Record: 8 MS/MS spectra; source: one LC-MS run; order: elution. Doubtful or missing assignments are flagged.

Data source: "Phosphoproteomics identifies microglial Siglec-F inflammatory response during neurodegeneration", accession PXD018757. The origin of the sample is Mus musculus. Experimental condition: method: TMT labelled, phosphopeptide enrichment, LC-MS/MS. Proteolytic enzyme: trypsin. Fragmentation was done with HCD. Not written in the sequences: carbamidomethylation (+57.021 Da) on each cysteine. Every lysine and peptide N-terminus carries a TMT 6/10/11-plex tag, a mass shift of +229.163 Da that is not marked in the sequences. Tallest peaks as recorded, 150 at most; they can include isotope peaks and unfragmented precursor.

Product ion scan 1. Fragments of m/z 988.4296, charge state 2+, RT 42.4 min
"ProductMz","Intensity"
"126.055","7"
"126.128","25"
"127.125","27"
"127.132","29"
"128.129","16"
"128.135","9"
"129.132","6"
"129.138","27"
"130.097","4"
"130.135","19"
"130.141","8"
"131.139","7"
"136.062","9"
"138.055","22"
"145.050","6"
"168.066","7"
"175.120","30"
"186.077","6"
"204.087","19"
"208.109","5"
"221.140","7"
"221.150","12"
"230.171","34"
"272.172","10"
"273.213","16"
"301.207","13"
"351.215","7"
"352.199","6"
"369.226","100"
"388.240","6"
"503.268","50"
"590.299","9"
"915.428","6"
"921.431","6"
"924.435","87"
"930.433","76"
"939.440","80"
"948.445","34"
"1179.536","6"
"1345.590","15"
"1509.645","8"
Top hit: ASDSGPSSSSSSSSS(ph)PPR
Confidence in the match: moderate
Next best: ASDSGPSSSSSSS(ph)SSPPR - very weak
Observed mass: 1974.845 Da
Ion assignments, taking the likeliest candidate: 126.13 reporter; 127.13 reporter; 127.13 reporter; 128.13 reporter; 128.14 reporter; 129.13 reporter; 129.14 reporter; 130.14 reporter; 130.14 reporter; 131.14 reporter; 175.12 y1; 230.17 cleaved tag; 272.17 y2; 273.21 a1; 301.21 b1; 351.22 y3-H2O; 352.20 y3-NH3; 369.23 y3; 388.24 b2; 503.27 b3; 590.30 b4; 939.44 precursor-H3PO4(2+); 1179.54 b11; 1509.65 b15-H3PO4

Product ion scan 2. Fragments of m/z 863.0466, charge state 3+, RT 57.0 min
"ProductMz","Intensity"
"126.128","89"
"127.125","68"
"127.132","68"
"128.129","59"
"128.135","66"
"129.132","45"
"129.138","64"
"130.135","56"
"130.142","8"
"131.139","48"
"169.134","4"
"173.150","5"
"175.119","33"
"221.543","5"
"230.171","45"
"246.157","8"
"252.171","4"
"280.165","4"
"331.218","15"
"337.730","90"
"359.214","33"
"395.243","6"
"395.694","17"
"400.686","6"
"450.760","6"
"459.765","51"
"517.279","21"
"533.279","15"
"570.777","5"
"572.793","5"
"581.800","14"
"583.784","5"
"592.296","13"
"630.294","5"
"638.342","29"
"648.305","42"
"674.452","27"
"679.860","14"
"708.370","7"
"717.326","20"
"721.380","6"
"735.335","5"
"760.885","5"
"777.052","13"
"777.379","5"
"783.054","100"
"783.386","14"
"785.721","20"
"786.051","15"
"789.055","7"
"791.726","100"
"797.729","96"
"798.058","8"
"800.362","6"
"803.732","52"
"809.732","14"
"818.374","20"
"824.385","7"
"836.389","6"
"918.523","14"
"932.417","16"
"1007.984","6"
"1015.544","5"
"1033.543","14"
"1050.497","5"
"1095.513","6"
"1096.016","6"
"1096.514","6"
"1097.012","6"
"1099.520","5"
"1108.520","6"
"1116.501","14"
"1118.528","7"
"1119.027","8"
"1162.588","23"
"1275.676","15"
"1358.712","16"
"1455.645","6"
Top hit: ESSDSTNT(ph)T(ph)IEDEDAKAR
Confidence in the match: weak
Next best: ESSDST(ph)NTT(ph)IEDEDAKAR - very weak
Observed mass: 2586.118 Da
Ion assignments, taking the likeliest candidate: 126.13 reporter; 127.13 reporter; 127.13 reporter; 128.13 reporter; 128.14 reporter; 129.13 reporter; 129.14 reporter; 130.14 reporter; 130.14 reporter; 131.14 reporter; 175.12 y1; 230.17 cleaved tag; 246.16 y2; 331.22 a1; 337.73 y4(2+); 359.21 b1; 395.24 y5(2+); 450.76 y6-H2O(2+); 459.77 y6(2+); 517.28 y7(2+); 533.28 b3; 572.79 y8-H2O(2+); 581.80 y8(2+); 630.29 b4-H2O; 638.34 y9(2+); 648.31 b4; 674.45 y4; 679.86 y10-H3PO4(2+); 717.33 b5-H2O; 735.34 b5; 818.37 b6-H2O; 836.39 b6; 918.52 y6; 932.42 b7-H2O; 1015.54 y7-H2O; 1033.54 y7; 1162.59 y8; 1275.68 y9; 1358.71 y10-H3PO4

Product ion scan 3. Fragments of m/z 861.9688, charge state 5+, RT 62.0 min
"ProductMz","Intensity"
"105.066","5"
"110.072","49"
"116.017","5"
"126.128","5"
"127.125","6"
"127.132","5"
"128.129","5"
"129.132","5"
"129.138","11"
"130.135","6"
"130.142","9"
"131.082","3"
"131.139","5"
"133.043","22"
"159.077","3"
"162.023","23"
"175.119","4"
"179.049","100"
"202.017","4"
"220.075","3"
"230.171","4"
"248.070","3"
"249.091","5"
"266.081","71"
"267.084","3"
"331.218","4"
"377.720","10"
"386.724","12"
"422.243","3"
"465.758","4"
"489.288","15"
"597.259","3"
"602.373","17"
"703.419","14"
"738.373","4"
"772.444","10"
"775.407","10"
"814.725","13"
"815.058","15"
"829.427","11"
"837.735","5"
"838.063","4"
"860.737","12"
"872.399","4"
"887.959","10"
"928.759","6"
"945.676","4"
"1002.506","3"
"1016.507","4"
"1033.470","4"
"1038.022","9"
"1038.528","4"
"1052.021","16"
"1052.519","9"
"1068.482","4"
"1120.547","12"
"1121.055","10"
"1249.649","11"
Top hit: TASLTSASSVDGSRPQPCAHSDS(ph)SEGM(ox)GQVNHTM(ox)EVSC
Confidence in the match: very weak
Next best: TASLTSASSVDGSRPQPCAHSDSS(ph)EGM(ox)GQVNHTM(ox)EVSC - very weak; TASLTSASSVDGSRPQPCAHSDSSEGM(ox)GQVNHT(ph)M(ox)EVSC - very weak; TASLTSASSVDGSRPQPCAHS(ph)DSSEGM(ox)GQVNHTM(ox)EVSC - very weak
Observed mass: 4304.808 Da
Ion assignments, taking the likeliest candidate: 110.07 immonium H; 126.13 reporter; 127.13 reporter; 127.13 reporter; 128.13 reporter; 129.13 reporter; 129.14 reporter; 130.14 reporter; 130.14 reporter; 131.08 internal AS-CO; 131.14 reporter; 133.04 immonium C(cam); 159.08 internal AS; 179.05 y1; 230.17 cleaved tag; 248.07 y2-H2O; 249.09 internal TM(ox); 266.08 y2; 267.08 y2 iso1; 331.22 b1; 489.29 b3; 602.37 b4; 703.42 b5; 772.44 b6-H2O; 775.41 b14(2+); 814.73 b22(3+); 815.06 b22(3+) iso1; 887.96 b16(2+); 1016.51 b18(2+); 1052.02 b19(2+); 1052.52 b19(2+) iso1; 1120.55 b20(2+); 1121.06 b20(2+) iso1; 1249.65 b11

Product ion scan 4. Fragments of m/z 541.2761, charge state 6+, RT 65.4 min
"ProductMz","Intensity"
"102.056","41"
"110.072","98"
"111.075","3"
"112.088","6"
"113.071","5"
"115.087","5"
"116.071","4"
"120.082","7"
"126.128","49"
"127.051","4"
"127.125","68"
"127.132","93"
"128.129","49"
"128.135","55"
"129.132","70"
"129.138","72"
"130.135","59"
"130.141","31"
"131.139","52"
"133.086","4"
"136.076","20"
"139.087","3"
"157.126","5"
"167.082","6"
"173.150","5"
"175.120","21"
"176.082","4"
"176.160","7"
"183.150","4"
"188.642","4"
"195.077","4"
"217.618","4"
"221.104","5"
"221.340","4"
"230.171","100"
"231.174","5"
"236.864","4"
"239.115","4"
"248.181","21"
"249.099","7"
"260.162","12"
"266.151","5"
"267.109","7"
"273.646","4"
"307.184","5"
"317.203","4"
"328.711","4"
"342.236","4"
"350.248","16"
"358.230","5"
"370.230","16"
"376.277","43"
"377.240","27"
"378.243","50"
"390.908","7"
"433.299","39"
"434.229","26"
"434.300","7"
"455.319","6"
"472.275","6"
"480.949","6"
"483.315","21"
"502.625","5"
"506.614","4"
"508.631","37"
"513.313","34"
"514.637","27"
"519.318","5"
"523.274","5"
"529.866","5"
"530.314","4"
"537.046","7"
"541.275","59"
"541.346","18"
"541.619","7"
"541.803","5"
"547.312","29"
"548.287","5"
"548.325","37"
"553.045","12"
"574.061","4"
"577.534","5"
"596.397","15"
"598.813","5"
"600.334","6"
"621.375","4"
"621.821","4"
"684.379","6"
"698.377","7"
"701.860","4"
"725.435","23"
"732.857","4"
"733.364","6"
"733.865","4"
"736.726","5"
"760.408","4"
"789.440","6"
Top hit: GM(ox)IIEHEGDRPAS(ph)KTEIEM(ox)DGK
Confidence in the match: weak
Next best: GM(ox)IIEHEGDRPASKT(ph)EIEM(ox)DGK - weak
Observed mass: 3241.613 Da
Ion assignments, taking the likeliest candidate: 102.06 immonium E; 110.07 immonium H; 111.08 immonium H iso1; 112.09 immonium R-NH3; 126.13 reporter; 127.13 reporter; 127.13 reporter; 128.13 reporter; 128.14 reporter; 129.13 reporter; 129.14 reporter; 130.14 reporter; 130.14 reporter; 131.14 reporter; 188.64 y1(2+); 230.17 cleaved tag; 231.17 cleaved tag iso1; 266.15 y3-NH3(2+); 370.23 b2-CH4SO; 376.28 y1; 433.30 y2; 434.23 b2; 434.30 y2 iso1; 483.32 b3-CH4SO; 519.32 a3; 530.31 y3-H2O; 541.28 precursor(6+); 547.31 b3; 548.33 y3; 596.40 b4-CH4SO; 760.41 y5-CH4SO; 789.44 b5

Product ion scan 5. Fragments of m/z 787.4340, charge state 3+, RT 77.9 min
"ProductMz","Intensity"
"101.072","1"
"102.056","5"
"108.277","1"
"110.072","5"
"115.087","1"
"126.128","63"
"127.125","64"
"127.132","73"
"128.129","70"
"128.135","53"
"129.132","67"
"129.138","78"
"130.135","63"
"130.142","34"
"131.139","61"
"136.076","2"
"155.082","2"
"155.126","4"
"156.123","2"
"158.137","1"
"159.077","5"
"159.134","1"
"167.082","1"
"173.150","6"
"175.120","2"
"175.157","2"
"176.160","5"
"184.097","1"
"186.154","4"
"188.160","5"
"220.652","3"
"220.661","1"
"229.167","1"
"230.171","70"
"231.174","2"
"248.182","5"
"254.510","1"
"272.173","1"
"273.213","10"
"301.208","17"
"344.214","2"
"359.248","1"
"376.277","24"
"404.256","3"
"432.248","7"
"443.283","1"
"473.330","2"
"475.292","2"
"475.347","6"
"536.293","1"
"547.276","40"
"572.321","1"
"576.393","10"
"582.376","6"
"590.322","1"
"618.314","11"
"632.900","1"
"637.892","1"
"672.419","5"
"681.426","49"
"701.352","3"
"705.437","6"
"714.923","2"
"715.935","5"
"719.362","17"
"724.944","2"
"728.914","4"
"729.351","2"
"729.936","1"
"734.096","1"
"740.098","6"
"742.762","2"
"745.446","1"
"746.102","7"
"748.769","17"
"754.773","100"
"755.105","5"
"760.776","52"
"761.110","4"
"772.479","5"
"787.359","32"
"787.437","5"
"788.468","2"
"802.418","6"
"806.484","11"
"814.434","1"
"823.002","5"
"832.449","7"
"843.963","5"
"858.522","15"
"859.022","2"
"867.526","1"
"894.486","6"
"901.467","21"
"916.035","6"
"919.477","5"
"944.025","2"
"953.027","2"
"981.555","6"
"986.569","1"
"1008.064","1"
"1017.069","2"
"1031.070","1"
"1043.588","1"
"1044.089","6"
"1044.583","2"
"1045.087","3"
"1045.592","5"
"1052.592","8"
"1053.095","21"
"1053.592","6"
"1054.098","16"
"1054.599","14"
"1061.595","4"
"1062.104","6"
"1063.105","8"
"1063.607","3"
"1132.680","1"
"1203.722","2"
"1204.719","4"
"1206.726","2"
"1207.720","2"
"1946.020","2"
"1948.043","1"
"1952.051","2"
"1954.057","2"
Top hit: AMDATLS(ph)PTKTETVK
Confidence in the match: strong
Next best: none close
Modified residues: phosphorylation on S7
Observed mass: 2359.280 Da
Ion assignments: 102.06 immonium E; 126.13 reporter; 127.13 reporter; 127.13 reporter; 128.13 reporter; 128.14 reporter; 129.13 reporter; 129.14 reporter; 130.14 reporter; 130.14 reporter; 131.14 reporter; 230.17 cleaved tag; 231.17 cleaved tag iso1; 273.21 a1; 301.21 b1; 344.21 y4-H2O(2+); 359.25 y1-NH3; 376.28 y1; 404.26 a2; 432.25 b2; 475.35 y2; 547.28 b3; 576.39 y3; 582.38 y6(2+); 590.32 a4; 618.31 b4; 632.90 y7(2+); 672.42 y8-H2O(2+); 681.43 y8(2+); 701.35 b5-H2O; 705.44 y4; 715.94 y9-H3PO4(2+); 719.36 b5; 728.91 b10-H3PO4(2+); 754.77 precursor-H3PO4(3+); 755.11 precursor-H3PO4(3+) iso1; 772.48 y10-H3PO4(2+); 787.44 precursor(3+); 806.48 y5; 814.43 b6-H2O; 823.00 y11-H3PO4(2+); 832.45 b6; 843.96 b12-H3PO4(2+); 858.52 y12-H3PO4(2+); 859.02 y12-H3PO4(2+) iso1; 894.49 b13-H3PO4(2+); 901.47 b7-H3PO4; 916.04 y13-H3PO4(2+); 944.03 b14-H3PO4(2+); 981.56 y14-H3PO4(2+)

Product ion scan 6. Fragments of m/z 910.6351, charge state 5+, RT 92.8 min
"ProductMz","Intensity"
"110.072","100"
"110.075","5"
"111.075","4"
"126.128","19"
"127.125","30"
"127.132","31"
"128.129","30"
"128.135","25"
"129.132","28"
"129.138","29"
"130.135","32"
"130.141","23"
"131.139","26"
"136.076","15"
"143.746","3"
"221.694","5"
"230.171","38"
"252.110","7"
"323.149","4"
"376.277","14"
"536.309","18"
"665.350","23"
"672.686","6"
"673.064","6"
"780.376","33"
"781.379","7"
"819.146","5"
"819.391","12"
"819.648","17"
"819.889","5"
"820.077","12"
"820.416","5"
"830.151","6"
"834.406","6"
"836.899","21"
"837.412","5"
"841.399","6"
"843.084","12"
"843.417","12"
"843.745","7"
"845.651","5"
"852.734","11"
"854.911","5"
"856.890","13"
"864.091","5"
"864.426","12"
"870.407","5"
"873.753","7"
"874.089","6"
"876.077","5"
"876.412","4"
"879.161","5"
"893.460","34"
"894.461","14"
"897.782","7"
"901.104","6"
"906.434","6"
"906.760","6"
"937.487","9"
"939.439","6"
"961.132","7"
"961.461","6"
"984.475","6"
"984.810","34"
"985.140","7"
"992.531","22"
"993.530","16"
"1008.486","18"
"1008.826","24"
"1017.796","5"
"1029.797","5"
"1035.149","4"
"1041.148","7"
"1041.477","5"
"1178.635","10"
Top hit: TQSIYDDKNHRESNS(ph)NQCVYAAHNSVVIDECK
Confidence in the match: very weak
Next best: TQSIYDDKNHRES(ph)NSNQCVYAAHNSVVIDECK - very weak; T(ph)QSIYDDKNHRESNSNQCVYAAHNSVVIDECK - very weak; TQSIYDDKNHRESNSNQCVY(ph)AAHNSVVIDECK - very weak
Observed mass: 4548.139 Da
Ion assignments, taking the likeliest candidate: 110.07 immonium H; 111.08 immonium H iso1; 126.13 reporter; 127.13 reporter; 127.13 reporter; 128.13 reporter; 128.14 reporter; 129.13 reporter; 129.14 reporter; 130.14 reporter; 130.14 reporter; 131.14 reporter; 136.08 immonium Y; 230.17 cleaved tag; 252.11 internal NH; 323.15 internal AHN; 376.28 y1; 536.31 y2; 665.35 y3; 780.38 y4; 781.38 y4 iso1; 852.73 b17(3+); 893.46 y5; 894.46 y5 iso1; 937.49 b6; 992.53 y6; 993.53 y6 iso1; 1178.64 y8

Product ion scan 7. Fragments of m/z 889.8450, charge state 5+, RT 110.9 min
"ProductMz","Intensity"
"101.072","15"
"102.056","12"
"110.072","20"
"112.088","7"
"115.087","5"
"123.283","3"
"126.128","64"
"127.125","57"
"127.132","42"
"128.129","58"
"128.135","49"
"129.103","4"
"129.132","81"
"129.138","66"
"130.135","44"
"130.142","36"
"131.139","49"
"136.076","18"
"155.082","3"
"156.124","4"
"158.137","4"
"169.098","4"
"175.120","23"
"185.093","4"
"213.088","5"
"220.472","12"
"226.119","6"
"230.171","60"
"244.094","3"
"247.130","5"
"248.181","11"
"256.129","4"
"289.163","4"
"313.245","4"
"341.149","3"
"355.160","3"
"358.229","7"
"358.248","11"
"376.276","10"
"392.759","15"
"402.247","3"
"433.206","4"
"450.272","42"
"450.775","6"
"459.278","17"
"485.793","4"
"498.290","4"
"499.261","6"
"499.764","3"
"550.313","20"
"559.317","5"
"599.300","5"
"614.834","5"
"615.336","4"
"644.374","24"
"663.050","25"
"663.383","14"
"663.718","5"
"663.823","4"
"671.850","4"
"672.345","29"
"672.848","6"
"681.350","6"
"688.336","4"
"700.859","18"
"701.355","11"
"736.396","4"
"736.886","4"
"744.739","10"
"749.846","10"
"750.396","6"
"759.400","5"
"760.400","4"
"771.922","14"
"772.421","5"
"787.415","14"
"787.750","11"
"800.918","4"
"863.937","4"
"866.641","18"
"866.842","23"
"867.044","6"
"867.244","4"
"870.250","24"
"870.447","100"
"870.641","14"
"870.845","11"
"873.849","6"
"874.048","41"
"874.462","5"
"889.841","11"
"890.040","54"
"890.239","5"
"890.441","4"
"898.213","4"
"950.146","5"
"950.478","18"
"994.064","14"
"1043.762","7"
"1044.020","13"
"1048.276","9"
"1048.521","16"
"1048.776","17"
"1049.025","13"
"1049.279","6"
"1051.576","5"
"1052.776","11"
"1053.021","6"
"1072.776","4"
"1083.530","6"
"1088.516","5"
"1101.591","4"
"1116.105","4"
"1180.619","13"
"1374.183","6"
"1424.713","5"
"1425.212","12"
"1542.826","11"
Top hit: QKS(ph)DAEEDGVTGSQDEEDSKPKAEEDEILNR
Confidence in the match: very strong
Next best: none close
Modified residues: phosphorylation on S3
Observed mass: 4444.189 Da
Ion assignments: 101.07 immonium Q; 102.06 immonium E; 112.09 immonium R-NH3; 126.13 reporter; 127.13 reporter; 127.13 reporter; 128.13 reporter; 128.14 reporter; 129.13 reporter; 129.14 reporter; 130.14 reporter; 130.14 reporter; 131.14 reporter; 175.12 y1; 230.17 cleaved tag; 244.09 internal QD; 289.16 y2; 358.23 b1; 358.25 b2(2+); 392.76 b3-H3PO4(2+); 402.25 y3; 450.27 b4-H3PO4(2+); 450.78 b4-H3PO4(2+) iso1; 485.79 b5-H3PO4(2+); 499.26 b4(2+); 499.76 b4(2+) iso1; 550.31 b6-H3PO4(2+); 599.30 b6(2+); 614.83 b7-H3PO4(2+); 615.34 b7-H3PO4(2+) iso1; 644.37 y5; 663.05 y13(3+); 663.38 y13(3+) iso1; 663.72 y13(3+) iso2; 663.82 b7(2+); 672.35 b8-H3PO4(2+); 672.85 b8-H3PO4(2+) iso1; 700.86 b9-H3PO4(2+); 701.36 b9-H3PO4(2+) iso1; 749.85 b9(2+); 750.40 b10-H3PO4(2+); 759.40 y6; 760.40 y6 iso1; 771.92 y11(2+); 772.42 y11(2+) iso1; 787.42 y16(3+); 787.75 y16(3+) iso1; 800.92 b11-H3PO4(2+); 870.25 precursor-H3PO4(5+); 870.45 precursor-H3PO4(5+) iso1; 870.64 precursor-H3PO4(5+) iso2; 870.85 precursor-H3PO4(5+) iso3; 889.84 precursor(5+); 890.04 precursor(5+) iso1; 890.24 precursor(5+) iso2; 890.44 precursor(5+) iso3; 950.15 y21(3+); 994.06 y13(2+); 1051.58 y14(2+); 1083.53 y25(3+); 1088.52 y9; 1116.11 y15(2+); 1180.62 y16(2+); 1374.18 y20(2+); 1424.71 y21(2+); 1425.21 y21(2+) iso1; 1542.83 y11

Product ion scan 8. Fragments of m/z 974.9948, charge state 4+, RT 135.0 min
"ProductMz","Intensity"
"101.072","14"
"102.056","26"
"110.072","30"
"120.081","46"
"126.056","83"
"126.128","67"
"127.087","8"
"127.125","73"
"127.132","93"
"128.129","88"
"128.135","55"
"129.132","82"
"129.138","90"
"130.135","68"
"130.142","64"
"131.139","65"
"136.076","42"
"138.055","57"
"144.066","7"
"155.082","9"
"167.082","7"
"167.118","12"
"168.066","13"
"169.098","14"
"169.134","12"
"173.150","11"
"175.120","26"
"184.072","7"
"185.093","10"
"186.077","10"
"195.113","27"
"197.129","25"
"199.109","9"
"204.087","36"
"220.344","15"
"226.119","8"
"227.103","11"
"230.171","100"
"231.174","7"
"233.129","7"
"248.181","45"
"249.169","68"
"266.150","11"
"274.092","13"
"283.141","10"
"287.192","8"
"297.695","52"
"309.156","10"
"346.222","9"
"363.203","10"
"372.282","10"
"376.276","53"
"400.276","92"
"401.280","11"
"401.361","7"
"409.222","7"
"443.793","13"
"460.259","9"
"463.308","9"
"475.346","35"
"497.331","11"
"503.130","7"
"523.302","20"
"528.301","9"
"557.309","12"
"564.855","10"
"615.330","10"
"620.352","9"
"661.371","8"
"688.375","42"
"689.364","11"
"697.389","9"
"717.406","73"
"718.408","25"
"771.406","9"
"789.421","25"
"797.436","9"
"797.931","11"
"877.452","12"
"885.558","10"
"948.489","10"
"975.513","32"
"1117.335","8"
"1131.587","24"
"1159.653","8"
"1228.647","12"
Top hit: GIPPPPQTAPPPPPAPYY(ph)FDSGPPPTFSPPPPPGR
Confidence in the match: very weak
Next best: GIPPPPQTAPPPPPAPY(ph)YFDSGPPPTFSPPPPPGR - very weak; GIPPPPQTAPPPPPAPYYFDSGPPPTFS(ph)PPPPPGR - very weak
Observed mass: 3895.950 Da
Ion assignments, taking the likeliest candidate: 101.07 immonium Q; 120.08 immonium F; 126.13 reporter; 127.13 reporter; 127.13 reporter; 128.13 reporter; 128.14 reporter; 129.13 reporter; 129.14 reporter; 130.14 reporter; 130.14 reporter; 131.14 reporter; 136.08 immonium Y; 175.12 y1; 230.17 cleaved tag; 231.17 cleaved tag iso1; 266.15 internal APP; 287.19 b1; 363.20 internal APPP; 372.28 a2; 400.28 b2; 401.28 b2 iso1; 409.22 y4-NH3; 460.26 internal PPPPA; 497.33 b3; 523.30 y5; 557.31 internal PPPPPA; 620.35 y6; 717.41 y7; 718.41 y7 iso1; 1228.65 y12-H2O